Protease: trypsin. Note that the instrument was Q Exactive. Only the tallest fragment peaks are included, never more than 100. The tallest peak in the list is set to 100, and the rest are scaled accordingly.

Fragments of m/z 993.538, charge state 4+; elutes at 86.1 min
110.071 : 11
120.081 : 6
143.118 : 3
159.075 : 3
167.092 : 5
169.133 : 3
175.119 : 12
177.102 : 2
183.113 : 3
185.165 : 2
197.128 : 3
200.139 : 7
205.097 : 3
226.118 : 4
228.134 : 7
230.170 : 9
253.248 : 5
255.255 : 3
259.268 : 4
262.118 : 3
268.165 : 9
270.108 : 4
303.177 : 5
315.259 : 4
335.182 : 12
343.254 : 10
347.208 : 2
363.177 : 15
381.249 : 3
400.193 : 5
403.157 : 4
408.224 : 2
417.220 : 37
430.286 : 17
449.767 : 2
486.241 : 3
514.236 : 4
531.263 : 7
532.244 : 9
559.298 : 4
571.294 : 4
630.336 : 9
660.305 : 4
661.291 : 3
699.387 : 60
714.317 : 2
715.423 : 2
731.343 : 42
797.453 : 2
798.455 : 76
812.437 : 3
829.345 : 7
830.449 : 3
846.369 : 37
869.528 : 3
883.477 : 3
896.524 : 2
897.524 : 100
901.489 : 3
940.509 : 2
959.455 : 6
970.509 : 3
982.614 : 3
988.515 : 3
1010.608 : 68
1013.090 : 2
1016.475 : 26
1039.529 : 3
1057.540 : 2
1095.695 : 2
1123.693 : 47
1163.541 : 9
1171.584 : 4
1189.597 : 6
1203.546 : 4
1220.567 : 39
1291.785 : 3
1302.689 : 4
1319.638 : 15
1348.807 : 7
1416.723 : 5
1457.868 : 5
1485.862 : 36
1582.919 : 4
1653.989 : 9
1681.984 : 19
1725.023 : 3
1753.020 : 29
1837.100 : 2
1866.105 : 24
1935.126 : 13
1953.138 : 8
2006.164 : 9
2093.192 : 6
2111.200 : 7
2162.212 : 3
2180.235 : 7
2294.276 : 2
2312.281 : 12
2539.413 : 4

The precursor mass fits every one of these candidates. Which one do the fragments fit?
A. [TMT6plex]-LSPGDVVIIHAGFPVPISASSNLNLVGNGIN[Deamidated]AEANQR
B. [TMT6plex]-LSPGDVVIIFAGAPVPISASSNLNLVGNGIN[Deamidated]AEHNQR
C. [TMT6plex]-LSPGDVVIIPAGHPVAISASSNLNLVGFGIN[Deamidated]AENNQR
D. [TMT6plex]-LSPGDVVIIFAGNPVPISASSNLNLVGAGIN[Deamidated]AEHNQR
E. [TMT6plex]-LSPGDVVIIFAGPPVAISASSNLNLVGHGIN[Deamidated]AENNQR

C, i.e. [TMT6plex]-LSPGDVVIIPAGHPVAISASSNLNLVGFGIN[Deamidated]AENNQR.

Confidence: very strong
Peak labels: 110.07 is imm. H, 120.08 is imm. F, 159.08 is int SA, 169.13 is int PV-CO, 175.12 is y1, 177.10 is int GF-CO, 197.13 is int PV, 200.14 is int NL-CO, 205.10 is int GF, 226.12 is int PAG, 228.13 is int NL, 230.17 is tag ion, 262.12 is int GFG, 268.17 is int PVA, 270.11 is int PGD, 303.18 is y2, 315.26 is a1, 343.25 is b1, 363.18 is int PAGH, 381.25 is int PVAI, 400.19 is y3-NH3, 417.22 is y3, 430.29 is b2, 514.24 is y4-NH3, 531.26 is y4, 559.30 is int PAGHPV, 660.31 is y5, 699.39 is b5, 714.32 is y6-NH3, 731.34 is y6, 798.46 is b6, 829.35 is y7-NH3, 846.37 is y7, 869.53 is a7, 897.52 is b7, 959.46 is y8, 982.61 is a8, 1010.61 is b8, 1016.48 is y9, 1095.70 is a9, 1123.69 is b9, 1163.54 is y10, 1203.55 is y11-NH3, 1220.57 is y11, 1291.79 is b11, 1319.64 is y12, 1348.81 is b12, 1457.87 is a13, 1485.86 is b13, 1582.92 is b14, 1653.99 is a15, 1681.98 is b15, 1725.02 is a16, 1753.02 is b16, 1866.11 is b17, 1935.13 is b18-H2O, 1953.14 is b18, 2006.16 is b19-H2O, 2093.19 is b20-H2O, 2111.20 is b20, 2180.24 is b21-H2O, 2294.28 is b22-H2O, 2312.28 is b22, 2539.41 is b24